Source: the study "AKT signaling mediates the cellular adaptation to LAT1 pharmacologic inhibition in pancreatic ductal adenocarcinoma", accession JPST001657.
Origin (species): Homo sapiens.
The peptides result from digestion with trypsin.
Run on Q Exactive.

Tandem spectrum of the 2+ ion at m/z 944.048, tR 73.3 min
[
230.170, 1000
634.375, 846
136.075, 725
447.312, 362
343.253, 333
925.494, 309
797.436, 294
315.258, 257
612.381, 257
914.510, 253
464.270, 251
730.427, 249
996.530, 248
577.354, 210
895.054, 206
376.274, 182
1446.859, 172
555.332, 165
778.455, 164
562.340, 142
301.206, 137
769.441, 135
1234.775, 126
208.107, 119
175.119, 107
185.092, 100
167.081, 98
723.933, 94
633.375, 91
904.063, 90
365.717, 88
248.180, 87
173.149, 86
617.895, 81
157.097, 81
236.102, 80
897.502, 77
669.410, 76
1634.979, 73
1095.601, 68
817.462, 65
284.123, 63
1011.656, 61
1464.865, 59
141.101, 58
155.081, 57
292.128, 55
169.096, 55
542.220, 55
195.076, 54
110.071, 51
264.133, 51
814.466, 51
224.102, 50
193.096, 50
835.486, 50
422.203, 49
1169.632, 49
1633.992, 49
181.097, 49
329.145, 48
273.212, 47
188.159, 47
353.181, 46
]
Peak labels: y1 175.119, whole tag 230.170, a1 315.258, b1 343.253, b3 555.332, y5 612.381, y9-H3PO4²⁺ 617.895, int. PDVK[+229.1629] 669.410, y11-H3PO4²⁺ 723.933, y7-H3PO4 778.455, precursor-H3PO4²⁺ 895.054, b5 1011.656, y9-H3PO4 1234.775, y11-H3PO4 1446.859
Peptide: [+229.1629]-LPDVK[+229.1629]PS[+79.9663]PINLR
Estimated confidence: 90%
Could also be: none close
Mods: a TMT 6/10/11-plex tag on the N-terminus, a TMT 6/10/11-plex tag on K5 and phosphorylation on S7
Intensity explained: 32%
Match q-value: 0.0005
Protein match: BCLAF1 and THRAP3 family member 3 (BCLAF3, A2AJT9)
Protein positions: 396-407
Protein's organism: Homo sapiens
Observed mass: 1886.081 Da